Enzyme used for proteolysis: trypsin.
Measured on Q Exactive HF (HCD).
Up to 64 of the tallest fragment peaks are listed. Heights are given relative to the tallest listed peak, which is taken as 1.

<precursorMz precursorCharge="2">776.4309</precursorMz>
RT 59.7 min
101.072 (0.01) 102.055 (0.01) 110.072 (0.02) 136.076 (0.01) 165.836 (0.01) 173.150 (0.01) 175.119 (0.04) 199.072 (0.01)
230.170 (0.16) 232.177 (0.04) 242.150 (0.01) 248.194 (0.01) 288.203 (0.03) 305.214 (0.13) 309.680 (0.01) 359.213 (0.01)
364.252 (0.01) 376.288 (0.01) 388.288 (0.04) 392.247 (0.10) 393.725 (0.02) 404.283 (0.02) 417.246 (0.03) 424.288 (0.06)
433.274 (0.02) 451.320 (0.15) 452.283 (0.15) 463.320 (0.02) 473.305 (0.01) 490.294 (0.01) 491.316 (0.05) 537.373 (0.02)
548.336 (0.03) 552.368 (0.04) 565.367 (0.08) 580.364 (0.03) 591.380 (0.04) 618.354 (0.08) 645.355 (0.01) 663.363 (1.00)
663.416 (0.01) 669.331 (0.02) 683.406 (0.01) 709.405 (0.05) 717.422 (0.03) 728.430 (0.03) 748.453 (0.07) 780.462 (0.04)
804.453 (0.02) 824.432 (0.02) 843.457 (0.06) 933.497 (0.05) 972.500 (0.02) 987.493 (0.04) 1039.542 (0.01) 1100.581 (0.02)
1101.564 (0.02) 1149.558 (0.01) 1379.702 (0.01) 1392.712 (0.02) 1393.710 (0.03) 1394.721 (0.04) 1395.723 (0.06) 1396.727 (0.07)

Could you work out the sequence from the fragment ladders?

The uncharged mass of the precursor at m/z 776.4309 (2+) is 1550.847 Da.

With water plus a proton (19.018) as the starting point, the y ladder from the C-terminus reads:
y1 451.320: +432.302 = K(+304.21)
y2 580.364: +129.044 = E
y3 709.405: +129.041 = E
y4 824.432: +115.027 = D
y5 987.493: +163.061 = Y
y6 1100.581: +113.088 = L/I
Interval from the last y ion to the full peptide (MH+): 451.27 = F with the terminal +304.21

From the N-terminus, the b series, with one proton (1.007) as its origin:
b1 452.283: +451.276 = F with the terminal +304.21
b2 565.367: +113.084 = L/I
b3 728.430: +163.063 = Y
b4 843.457: +115.027 = D
b5 972.500: +129.043 = E
The gap from the last b ion to the whole peptide (MH+, less water) is 561.34, which corresponds to a gap (could be E + K(+304.21), in either order)

Calculated mass 1550.848 Da; matched peptide (tmtpro)-FIYDEEK(tmtpro). The steps do not tell L from I, so the letters chosen there are not shown by the ladders.

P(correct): 0.99
Explained peaks:
| m/z | ion |
|---|---|
| 451.320 | y1 |
| 580.364 | y2 |
| 709.405 | y3 |
| 824.432 | y4 |
| 987.493 | y5 |
| 1100.581 | y6 |
| 452.283 | b1 |
| 565.367 | b2 |
| 728.430 | b3 |
| 843.457 | b4 |
| 972.500 | b5 |
| 424.288 | a1 |
| 537.373 | a2 |
| 102.055 | imm(E) |
| 136.076 | imm(Y) |
| 305.214 | cleaved tag |